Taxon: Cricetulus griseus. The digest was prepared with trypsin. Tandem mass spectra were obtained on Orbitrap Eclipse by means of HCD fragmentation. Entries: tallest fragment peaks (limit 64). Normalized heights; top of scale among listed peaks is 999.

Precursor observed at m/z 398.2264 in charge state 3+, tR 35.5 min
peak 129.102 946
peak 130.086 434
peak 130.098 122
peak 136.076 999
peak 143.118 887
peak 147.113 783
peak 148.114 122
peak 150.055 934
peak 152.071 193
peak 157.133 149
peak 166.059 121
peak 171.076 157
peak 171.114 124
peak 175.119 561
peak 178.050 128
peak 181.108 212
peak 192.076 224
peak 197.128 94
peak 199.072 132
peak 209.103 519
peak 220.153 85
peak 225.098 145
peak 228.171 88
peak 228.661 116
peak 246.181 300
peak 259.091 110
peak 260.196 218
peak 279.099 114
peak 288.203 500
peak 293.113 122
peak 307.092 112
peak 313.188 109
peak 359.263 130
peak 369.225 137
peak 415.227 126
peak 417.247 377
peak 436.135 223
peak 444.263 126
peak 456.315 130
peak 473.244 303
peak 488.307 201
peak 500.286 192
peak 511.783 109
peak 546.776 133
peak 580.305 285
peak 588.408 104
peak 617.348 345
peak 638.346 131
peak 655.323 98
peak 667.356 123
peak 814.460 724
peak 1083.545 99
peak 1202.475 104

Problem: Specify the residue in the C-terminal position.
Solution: Lysine (K).

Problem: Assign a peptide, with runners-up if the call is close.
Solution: GLAHPSSSPVLK
Estimated confidence: 99%
Lower-ranked matches: nothing close

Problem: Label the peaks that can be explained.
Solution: 129.102 y1-H2O; 130.086 y1-NH3; 143.118 a2; 147.113 y1; 148.114 y1 13C; 171.114 b2; 220.153 y4-NH3²⁺; 228.661 y4²⁺; 260.196 y2; 359.263 y3; 456.315 y4; 511.783 y10²⁺; 814.460 y8

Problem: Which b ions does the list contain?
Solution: b2.

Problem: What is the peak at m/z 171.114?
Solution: Assignment for m/z 171.114: b2, i.e. the first 2 residues (GL), charge 1+.

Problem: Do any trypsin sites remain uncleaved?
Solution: No missed sites.